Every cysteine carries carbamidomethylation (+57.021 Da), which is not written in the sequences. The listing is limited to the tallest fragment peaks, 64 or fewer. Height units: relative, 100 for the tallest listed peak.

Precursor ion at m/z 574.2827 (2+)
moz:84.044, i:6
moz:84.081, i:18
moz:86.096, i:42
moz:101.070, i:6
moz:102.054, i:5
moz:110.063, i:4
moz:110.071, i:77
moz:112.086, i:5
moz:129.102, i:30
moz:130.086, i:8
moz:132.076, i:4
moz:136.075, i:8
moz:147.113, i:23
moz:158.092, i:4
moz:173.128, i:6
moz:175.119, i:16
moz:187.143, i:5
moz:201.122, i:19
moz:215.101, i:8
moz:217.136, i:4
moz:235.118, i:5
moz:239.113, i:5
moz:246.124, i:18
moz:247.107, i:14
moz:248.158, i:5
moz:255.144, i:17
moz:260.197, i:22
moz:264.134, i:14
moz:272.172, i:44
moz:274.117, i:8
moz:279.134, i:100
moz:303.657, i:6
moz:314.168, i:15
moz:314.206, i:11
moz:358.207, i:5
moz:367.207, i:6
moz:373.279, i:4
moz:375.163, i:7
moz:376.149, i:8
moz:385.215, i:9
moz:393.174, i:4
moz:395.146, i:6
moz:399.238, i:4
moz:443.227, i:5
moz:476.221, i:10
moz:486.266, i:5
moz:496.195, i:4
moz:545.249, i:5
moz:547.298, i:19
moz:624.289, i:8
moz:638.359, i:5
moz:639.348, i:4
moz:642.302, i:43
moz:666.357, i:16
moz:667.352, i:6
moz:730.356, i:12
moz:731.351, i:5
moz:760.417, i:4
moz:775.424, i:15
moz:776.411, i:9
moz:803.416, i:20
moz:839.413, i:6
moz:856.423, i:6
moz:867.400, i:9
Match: QYTIPCHTK
Est. probability: 0.99
Mods: only the fixed ones; Elemental formula: C50H78N14O15S; Monoisotopic mass: 1146.5492 Da; Precursor mass error: +1.5 ppm; Bond coverage: 7 of 8; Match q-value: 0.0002; From protein: Chromodomain-helicase-DNA-binding protein 1 (CHD1, O14646); Organism: Homo sapiens; Precursor neutral mass: 1146.551 Da; Stretches of unproven order: Q1-Y2
Fragment annotation: 110.071 = imm. H | 642.302 = y5 | 86.096 = imm. L/I | 129.102 = y1-H2O | 147.113 = y1 | 84.081 = imm. K-NH3 | 264.134 = a2 | 385.215 = y3 | 376.149 = b3-NH3 | 136.075 = imm. Y | 624.289 = y5-H2O | 274.117 = b2-H2O | 130.086 = y1-NH3 | 375.163 = b3-H2O | 395.146 = internal PCH | 856.423 = y7 | 101.070 = a1 | 84.044 = imm. Q-NH3 | 367.207 = y3-H2O | 839.413 = y7-NH3 | 248.158 = y2 | 545.249 = y4 | 496.195 = internal PCHT | 393.174 = b3

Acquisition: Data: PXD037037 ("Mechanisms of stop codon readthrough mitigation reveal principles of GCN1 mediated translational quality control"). Organisms in this study: Caenorhabditis elegans and Homo sapiens. Protease used: trypsin. The peptide ions were fragmented by HCD; the mass spectrometer was Q Exactive HF.